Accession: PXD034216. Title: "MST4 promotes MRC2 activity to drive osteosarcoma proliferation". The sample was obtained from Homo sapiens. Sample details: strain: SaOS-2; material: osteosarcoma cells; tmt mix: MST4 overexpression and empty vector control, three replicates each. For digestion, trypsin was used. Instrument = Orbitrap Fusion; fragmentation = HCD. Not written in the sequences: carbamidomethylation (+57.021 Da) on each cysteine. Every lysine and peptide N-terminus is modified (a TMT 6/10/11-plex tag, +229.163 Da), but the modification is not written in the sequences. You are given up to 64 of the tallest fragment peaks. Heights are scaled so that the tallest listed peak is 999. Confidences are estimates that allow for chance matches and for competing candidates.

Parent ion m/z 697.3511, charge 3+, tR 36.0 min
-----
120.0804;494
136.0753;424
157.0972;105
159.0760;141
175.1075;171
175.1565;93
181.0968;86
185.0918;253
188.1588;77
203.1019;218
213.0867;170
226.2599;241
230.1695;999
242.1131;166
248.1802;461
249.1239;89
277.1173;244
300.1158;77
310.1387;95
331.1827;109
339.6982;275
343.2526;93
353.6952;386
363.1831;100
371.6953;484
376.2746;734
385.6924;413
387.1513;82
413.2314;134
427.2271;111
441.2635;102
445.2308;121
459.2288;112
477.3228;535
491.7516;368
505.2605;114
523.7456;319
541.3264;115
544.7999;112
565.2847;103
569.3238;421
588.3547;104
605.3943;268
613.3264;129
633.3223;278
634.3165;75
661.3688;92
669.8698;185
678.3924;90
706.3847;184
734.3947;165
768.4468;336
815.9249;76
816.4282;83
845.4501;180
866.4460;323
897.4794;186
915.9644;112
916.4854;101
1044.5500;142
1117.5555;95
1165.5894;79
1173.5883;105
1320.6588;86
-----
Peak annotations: 376.2746 is y1+; 477.3228 is y2+; 768.4468 is y4+; 897.4794 is y5+; 1044.5500 is y6+; 1173.5883 is y7+; 1320.6588 is y8+; 505.2605 is b2+; 633.3223 is b3+; 385.6924 is b4++; 459.2288 is b5++; 523.7456 is b6++; 588.3547 is y3-NH3+; 441.2635 is b2-CH4SO+; 569.3238 is b3-CH4SO+; 120.0804 is immonium F; 136.0753 is immonium Y; 230.1695 is tag ion
Sequence: M(ox)QQHFEFEYQTK (near certain, 99%)
Formula: C89[13C]8H142N20[15N]2O27S
Calculated mass: 2089.0345 Da
Mass error: -1.4 ppm
Cleavages seen: 9 of 11
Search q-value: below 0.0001